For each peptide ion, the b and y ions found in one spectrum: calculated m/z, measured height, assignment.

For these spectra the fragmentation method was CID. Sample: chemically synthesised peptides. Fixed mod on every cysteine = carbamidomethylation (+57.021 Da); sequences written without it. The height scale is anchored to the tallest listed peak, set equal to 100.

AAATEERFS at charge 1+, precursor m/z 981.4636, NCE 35
#1 x=409.2194 rel=35 ion=y3
#2 x=444.2089 rel=7 ion=b5
#3 x=538.2620 rel=80 ion=y4
#4 x=573.2515 rel=5 ion=b6
#5 x=667.3046 rel=4 ion=y5
#6 x=729.3526 rel=100 ion=b7
#7 x=768.3522 rel=8 ion=y6
#8 x=839.3893 rel=19 ion=y7
#9 x=876.4210 rel=68 ion=b8
#10 x=910.4265 rel=10 ion=y8

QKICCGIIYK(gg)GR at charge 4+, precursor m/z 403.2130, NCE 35
#1 x=129.0840 rel=5 ion=b2++
#2 x=175.1190 rel=7 ion=y1
#3 x=213.1187 rel=1 ion=y4+++
#4 x=232.1404 rel=82 ion=y2
#5 x=237.6428 rel=24 ion=y3++
#6 x=250.8134 rel=5 ion=y5+++
#7 x=257.1608 rel=3 ion=b2
#8 x=265.6414 rel=1 ion=b4++
#9 x=288.5081 rel=3 ion=y6+++
#10 x=307.5153 rel=1 ion=y7+++
#11 x=319.1745 rel=68 ion=y4++
#12 x=345.6567 rel=3 ion=b5++
#13 x=360.8588 rel=5 ion=y8+++
#14 x=370.2449 rel=100 ion=b3
#15 x=374.1674 rel=3 ion=b6++
#16 x=375.7165 rel=87 ion=y5++
#17 x=414.2024 rel=3 ion=y9+++
#18 x=430.7095 rel=38 ion=b7++
#19 x=432.2585 rel=14 ion=y6++
#20 x=451.8970 rel=7 ion=y10+++
#21 x=460.7693 rel=49 ion=y7++
#22 x=474.2783 rel=77 ion=y3
#23 x=479.2443 rel=50 ion=b11+++
#24 x=487.2515 rel=48 ion=b8++
#25 x=530.2755 rel=6 ion=b4
#26 x=540.7845 rel=7 ion=y8++
#27 x=568.7832 rel=21 ion=b9++
#28 x=620.7999 rel=4 ion=y9++
#29 x=637.3416 rel=52 ion=y4
#30 x=677.3419 rel=2 ion=y10++
#31 x=747.3276 rel=2 ion=b6
#32 x=750.4257 rel=9 ion=y5
#33 x=860.4117 rel=4 ion=b7

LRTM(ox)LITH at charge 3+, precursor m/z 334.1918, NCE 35
#1 x=156.0768 rel=11 ion=y1
#2 x=185.6079 rel=6 ion=y3++
#3 x=242.1499 rel=6 ion=y4++
#4 x=257.1244 rel=28 ion=y2
#5 x=259.6414 rel=30 ion=b4++
#6 x=270.1924 rel=40 ion=b2
#7 x=315.6676 rel=32 ion=y5++
#8 x=366.1915 rel=100 ion=y6++
#9 x=370.2085 rel=55 ion=y3
#10 x=371.2401 rel=15 ion=b3
#11 x=372.7255 rel=13 ion=b6++
#12 x=423.2493 rel=2 ion=b7++
#13 x=444.2420 rel=30 ion=y7++
#14 x=483.2926 rel=32 ion=y4
#15 x=518.2755 rel=25 ion=b4
#16 x=631.3596 rel=11 ion=b5

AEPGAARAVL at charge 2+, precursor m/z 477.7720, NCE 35
#1 x=201.0870 rel=3 ion=b2
#2 x=377.7321 rel=100 ion=y8++
#3 x=412.2247 rel=14 ion=b9++
#4 x=529.3456 rel=1 ion=y5
#5 x=754.4570 rel=6 ion=y8
#6 x=823.4421 rel=2 ion=b9

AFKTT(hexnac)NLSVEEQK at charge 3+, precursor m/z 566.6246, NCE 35
#1 x=202.6106 rel=3 ion=y3++
#2 x=219.1128 rel=5 ion=b2
#3 x=267.1319 rel=2 ion=y4++
#4 x=275.1714 rel=8 ion=y2
#5 x=316.6661 rel=10 ion=y5++
#6 x=347.2078 rel=4 ion=b3
#7 x=360.1821 rel=12 ion=y6++
#8 x=376.6949 rel=3 ion=b5++
#9 x=404.2140 rel=16 ion=y3
#10 x=416.7242 rel=15 ion=y7++
#11 x=433.7163 rel=3 ion=b6++
#12 x=448.2554 rel=5 ion=b4
#13 x=473.7456 rel=21 ion=y8++
#14 x=490.2584 rel=23 ion=b7++
#15 x=533.2566 rel=51 ion=y4
#16 x=583.3086 rel=3 ion=b9++
#17 x=625.8091 rel=4 ion=y9++
#18 x=632.3250 rel=54 ion=y5
#19 x=647.8299 rel=83 ion=b10++
#20 x=676.3330 rel=12 ion=y10++
#21 x=712.3512 rel=72 ion=b11++
#22 x=719.3570 rel=100 ion=y6
#23 x=740.3805 rel=97 ion=y11++
#24 x=752.3825 rel=6 ion=b5
#25 x=776.3805 rel=64 ion=b12++
#26 x=813.9147 rel=2 ion=y12++
#27 x=832.4411 rel=8 ion=y7
#28 x=866.4254 rel=2 ion=b6
#29 x=946.4840 rel=10 ion=y8
#30 x=979.5095 rel=3 ion=b7
#31 x=1066.5415 rel=2 ion=b8
#32 x=1250.6111 rel=1 ion=y9

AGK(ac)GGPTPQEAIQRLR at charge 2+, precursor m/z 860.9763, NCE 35
#1 x=288.2030 rel=10 ion=y2
#2 x=299.1714 rel=25 ion=b3
#3 x=354.6874 rel=10 ion=b8++
#4 x=356.1928 rel=12 ion=b4
#5 x=413.2143 rel=13 ion=b5
#6 x=444.3041 rel=8 ion=y3
#7 x=483.2380 rel=5 ion=b10++
#8 x=507.2962 rel=3 ion=y8++
#9 x=510.2671 rel=5 ion=b6
#10 x=518.7565 rel=5 ion=b11++
#11 x=555.8226 rel=61 ion=y9++
#12 x=572.3627 rel=14 ion=y4
#13 x=575.2986 rel=20 ion=b12++
#14 x=606.3464 rel=7 ion=y10++
#15 x=611.3148 rel=26 ion=b7
#16 x=639.3279 rel=6 ion=b13++
#17 x=654.8727 rel=37 ion=y11++
#18 x=683.3835 rel=54 ion=y12++
#19 x=685.4468 rel=12 ion=y5
#20 x=708.3675 rel=8 ion=b8
#21 x=711.8942 rel=57 ion=y13++
#22 x=717.3784 rel=6 ion=b14++
#23 x=756.4839 rel=100 ion=y6
#24 x=773.9205 rel=19 ion=b15++
#25 x=796.9470 rel=64 ion=y14++
#26 x=825.4577 rel=43 ion=y15++
#27 x=836.4261 rel=24 ion=b9
#28 x=885.5265 rel=20 ion=y7
#29 x=965.4687 rel=41 ion=b10
#30 x=1013.5851 rel=2 ion=y8
#31 x=1036.5059 rel=7 ion=b11
#32 x=1110.6378 rel=29 ion=y9
#33 x=1149.5898 rel=13 ion=b12
#34 x=1211.6855 rel=2 ion=y10
#35 x=1277.6484 rel=5 ion=b13
#36 x=1308.7383 rel=7 ion=y11
#37 x=1365.7598 rel=4 ion=y12
#38 x=1422.7811 rel=6 ion=y13
#39 x=1433.7495 rel=18 ion=b14
#40 x=1546.8336 rel=48 ion=b15
#41 x=1592.8867 rel=1 ion=y14

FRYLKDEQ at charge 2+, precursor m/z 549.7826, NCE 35
#1 x=276.1190 rel=9 ion=y2
#2 x=304.1768 rel=29 ion=b2
#3 x=354.7132 rel=17 ion=b5++
#4 x=391.1460 rel=9 ion=y3
#5 x=412.2267 rel=38 ion=b6++
#6 x=467.2401 rel=48 ion=b3
#7 x=476.2484 rel=62 ion=y7++
#8 x=519.2409 rel=41 ion=y4
#9 x=580.3242 rel=100 ion=b4
#10 x=632.3250 rel=7 ion=y5
#11 x=708.4191 rel=100 ion=b5
#12 x=795.3883 rel=26 ion=y6
#13 x=823.4461 rel=85 ion=b6
#14 x=952.4887 rel=78 ion=b7

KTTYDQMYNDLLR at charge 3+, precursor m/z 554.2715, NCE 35
#1 x=175.1190 rel=8 ion=y1
#2 x=201.1472 rel=1 ion=y3++
#3 x=230.1499 rel=2 ion=b2
#4 x=288.2030 rel=18 ion=y2
#5 x=315.6821 rel=7 ion=y5++
#6 x=331.1976 rel=3 ion=b3
#7 x=369.1768 rel=10 ion=b6++
#8 x=397.2138 rel=49 ion=y6++
#9 x=401.2871 rel=15 ion=y3
#10 x=434.6971 rel=11 ion=b7++
#11 x=462.7340 rel=16 ion=y7++
#12 x=494.2609 rel=13 ion=b4
#13 x=516.3140 rel=65 ion=y4
#14 x=526.7633 rel=20 ion=y8++
#15 x=573.2502 rel=18 ion=b9++
#16 x=584.2768 rel=7 ion=y9++
#17 x=609.2878 rel=11 ion=b5
#18 x=630.3569 rel=100 ion=y5
#19 x=665.8085 rel=4 ion=y10++
#20 x=687.3057 rel=18 ion=b11++
#21 x=716.3323 rel=6 ion=y11++
#22 x=737.3464 rel=36 ion=b6
#23 x=743.8478 rel=15 ion=b12++
#24 x=766.8561 rel=11 ion=y12++
#25 x=793.4203 rel=55 ion=y6
#26 x=868.3869 rel=37 ion=b7
#27 x=924.4608 rel=8 ion=y7
#28 x=1031.4503 rel=6 ion=b8

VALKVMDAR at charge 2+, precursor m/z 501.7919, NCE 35
#1 x=171.1128 rel=3 ion=b2
#2 x=175.1190 rel=7 ion=y1
#3 x=246.1561 rel=92 ion=y2
#4 x=256.1837 rel=1 ion=b5++
#5 x=284.1969 rel=3 ion=b3
#6 x=360.1971 rel=7 ion=y6++
#7 x=361.1830 rel=3 ion=y3
#8 x=379.2175 rel=2 ion=b7++
#9 x=412.2918 rel=7 ion=b4
#10 x=414.7360 rel=1 ion=b8++
#11 x=416.7391 rel=22 ion=y7++
#12 x=452.2577 rel=7 ion=y8++
#13 x=492.2235 rel=24 ion=y4
#14 x=511.3603 rel=6 ion=b5
#15 x=591.2919 rel=33 ion=y5
#16 x=642.4008 rel=3 ion=b6
#17 x=719.3868 rel=13 ion=y6
#18 x=757.4277 rel=100 ion=b7
#19 x=828.4648 rel=3 ion=b8
#20 x=832.4709 rel=5 ion=y7

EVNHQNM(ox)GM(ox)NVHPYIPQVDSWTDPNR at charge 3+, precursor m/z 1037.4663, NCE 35
#1 x=386.2146 rel=32 ion=y3
#2 x=480.2201 rel=4 ion=b4
#3 x=501.2416 rel=3 ion=y4
#4 x=537.2106 rel=1 ion=b9++
#5 x=602.2892 rel=4 ion=y5
#6 x=608.2787 rel=5 ion=b5
#7 x=609.2809 rel=3 ion=y10++
#8 x=657.8073 rel=7 ion=y11++
#9 x=712.2957 rel=11 ion=b12++
#10 x=714.3493 rel=3 ion=y12++
#11 x=722.3217 rel=3 ion=b6
#12 x=760.8221 rel=3 ion=b13++
#13 x=788.3686 rel=4 ion=y6
#14 x=795.8810 rel=1 ion=y13++
#15 x=842.3538 rel=11 ion=b14++
#16 x=844.4073 rel=25 ion=y14++
#17 x=869.3571 rel=3 ion=b7
#18 x=875.4006 rel=43 ion=y7
#19 x=898.8958 rel=52 ion=b15++
#20 x=912.9368 rel=8 ion=y15++
#21 x=926.3785 rel=3 ion=b8
#22 x=947.4222 rel=3 ion=b16++
#23 x=962.4710 rel=12 ion=y16++
#24 x=990.4276 rel=11 ion=y8
#25 x=1019.4925 rel=35 ion=y17++
#26 x=1060.9857 rel=5 ion=b18++
#27 x=1089.4960 rel=4 ion=y9
#28 x=1093.0103 rel=1 ion=y18++
#29 x=1118.4991 rel=23 ion=b19++
#30 x=1121.5209 rel=7 ion=y19++
#31 x=1162.0151 rel=1 ion=b20++
#32 x=1187.4568 rel=3 ion=b10
#33 x=1217.5546 rel=5 ion=y10
#34 x=1252.0601 rel=17 ion=y21++
#35 x=1255.0548 rel=4 ion=b21++
#36 x=1286.5253 rel=9 ion=b11
#37 x=1305.5786 rel=3 ion=b22++
#38 x=1314.6073 rel=100 ion=y11
#39 x=1363.0922 rel=65 ion=b23++
#40 x=1384.6189 rel=3 ion=y23++
#41 x=1411.6185 rel=3 ion=b24++
#42 x=1423.5841 rel=12 ion=b12
#43 x=1427.6914 rel=11 ion=y12
#44 x=1441.6403 rel=1 ion=y24++
#45 x=1468.6400 rel=3 ion=b25++
#46 x=1590.7546 rel=4 ion=y13
#47 x=1687.8075 rel=33 ion=y14
#48 x=1796.7843 rel=3 ion=b15

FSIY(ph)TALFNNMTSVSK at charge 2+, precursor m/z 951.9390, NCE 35
#1 x=333.2133 rel=3 ion=y3
#2 x=420.2453 rel=9 ion=y4
#3 x=440.7133 rel=2 ion=y8++
#4 x=514.2475 rel=1 ion=y9++
#5 x=521.2930 rel=13 ion=y5
#6 x=591.2214 rel=13 ion=b4
#7 x=652.3334 rel=6 ion=y6
#8 x=656.8319 rel=3 ion=y12++
#9 x=692.2691 rel=2 ion=b5
#10 x=763.3062 rel=12 ion=b6
#11 x=766.3763 rel=16 ion=y7
#12 x=778.3467 rel=3 ion=y13++
#13 x=876.3903 rel=26 ion=b7
#14 x=880.4193 rel=73 ion=y8
#15 x=1023.4587 rel=20 ion=b8
#16 x=1027.4877 rel=100 ion=y9
#17 x=1137.5016 rel=6 ion=b9
#18 x=1140.5718 rel=47 ion=y10
#19 x=1211.6089 rel=29 ion=y11
#20 x=1251.5446 rel=4 ion=b10
#21 x=1312.6566 rel=26 ion=y12
#22 x=1382.5851 rel=8 ion=b11
#23 x=1483.6327 rel=5 ion=b12
#24 x=1555.6863 rel=9 ion=y13
#25 x=1570.6648 rel=3 ion=b13
#26 x=1669.7332 rel=7 ion=b14
#27 x=1756.7653 rel=2 ion=b15

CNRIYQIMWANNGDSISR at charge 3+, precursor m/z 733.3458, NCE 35
#1 x=231.6372 rel=3 ion=y4++
#2 x=262.1510 rel=15 ion=y2
#3 x=272.6367 rel=1 ion=b4++
#4 x=275.0808 rel=1 ion=b2
#5 x=374.6828 rel=3 ion=y7++
#6 x=375.2350 rel=6 ion=y3
#7 x=418.1976 rel=4 ion=b6++
#8 x=431.1820 rel=10 ion=b3
#9 x=462.2671 rel=15 ion=y4
#10 x=467.2229 rel=12 ion=y9++
#11 x=474.7396 rel=32 ion=b7++
#12 x=540.2599 rel=40 ion=b8++
#13 x=544.2661 rel=6 ion=b4
#14 x=560.2625 rel=26 ion=y10++
#15 x=577.2940 rel=22 ion=y5
#16 x=625.7828 rel=15 ion=y11++
#17 x=633.2996 rel=57 ion=b9++
#18 x=634.3155 rel=47 ion=y6
#19 x=668.8181 rel=100 ion=b10++
#20 x=682.3248 rel=4 ion=y12++
#21 x=707.3293 rel=8 ion=b5
#22 x=725.8395 rel=10 ion=b11++
#23 x=746.3541 rel=1 ion=y13++
#24 x=748.3584 rel=19 ion=y7
#25 x=782.8610 rel=35 ion=b12++
#26 x=811.3718 rel=12 ion=b13++
#27 x=827.8857 rel=6 ion=y14++
#28 x=835.3879 rel=14 ion=b6
#29 x=862.4013 rel=58 ion=y8
#30 x=868.8853 rel=12 ion=b14++
#31 x=912.4012 rel=11 ion=b15++
#32 x=933.4385 rel=42 ion=y9
#33 x=948.4720 rel=18 ion=b7
#34 x=962.4783 rel=6 ion=y16++
#35 x=968.9433 rel=35 ion=b16++
#36 x=1012.4593 rel=18 ion=b17++
#37 x=1019.4998 rel=4 ion=y17++
#38 x=1079.5125 rel=31 ion=b8
#39 x=1119.5178 rel=32 ion=y10
#40 x=1250.5582 rel=4 ion=y11
#41 x=1265.5918 rel=8 ion=b9
#42 x=1336.6289 rel=6 ion=b10

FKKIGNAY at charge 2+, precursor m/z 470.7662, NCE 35
#1 x=182.0812 rel=24 ion=y1
#2 x=253.1183 rel=11 ion=y2
#3 x=259.1785 rel=3 ion=b4++
#4 x=276.1707 rel=25 ion=b2
#5 x=344.7107 rel=2 ion=b6++
#6 x=367.1612 rel=2 ion=y3
#7 x=380.2292 rel=30 ion=b7++
#8 x=397.2320 rel=23 ion=y7++
#9 x=404.2656 rel=7 ion=b3
#10 x=424.1827 rel=4 ion=y4
#11 x=517.3497 rel=13 ion=b4
#12 x=537.2667 rel=10 ion=y5
#13 x=574.3712 rel=4 ion=b5
#14 x=665.3617 rel=100 ion=y6
#15 x=688.4141 rel=8 ion=b6
#16 x=759.4512 rel=20 ion=b7
#17 x=793.4567 rel=7 ion=y7

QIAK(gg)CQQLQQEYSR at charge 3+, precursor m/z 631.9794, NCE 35
#1 x=242.1499 rel=12 ion=b2
#2 x=262.1510 rel=20 ion=y2
#3 x=277.6321 rel=2 ion=y4++
#4 x=313.1870 rel=3 ion=b3
#5 x=341.6614 rel=8 ion=y5++
#6 x=358.1814 rel=7 ion=b5++
#7 x=405.6907 rel=20 ion=y6++
#8 x=422.2107 rel=13 ion=b6++
#9 x=425.2143 rel=39 ion=y3
#10 x=462.2327 rel=26 ion=y7++
#11 x=486.2400 rel=8 ion=b7++
#12 x=526.2620 rel=32 ion=y8++
#13 x=542.7820 rel=14 ion=b8++
#14 x=554.2569 rel=42 ion=y4
#15 x=555.3250 rel=12 ion=b4
#16 x=590.2913 rel=27 ion=y9++
#17 x=606.8113 rel=15 ion=b9++
#18 x=670.3066 rel=62 ion=y10++
#19 x=670.8406 rel=41 ion=b10++
#20 x=682.3155 rel=100 ion=y5
#21 x=715.3556 rel=3 ion=b5
#22 x=735.3619 rel=4 ion=b11++
#23 x=791.3755 rel=42 ion=y11++
#24 x=810.3741 rel=86 ion=y6
#25 x=816.8936 rel=5 ion=b12++
#26 x=826.8941 rel=73 ion=y12++
#27 x=843.4141 rel=6 ion=b6
#28 x=860.4096 rel=2 ion=b13++
#29 x=883.4362 rel=2 ion=y13++
#30 x=923.4581 rel=42 ion=y7
#31 x=971.4727 rel=3 ion=b7
#32 x=1051.5167 rel=5 ion=y8
#33 x=1212.6154 rel=1 ion=b9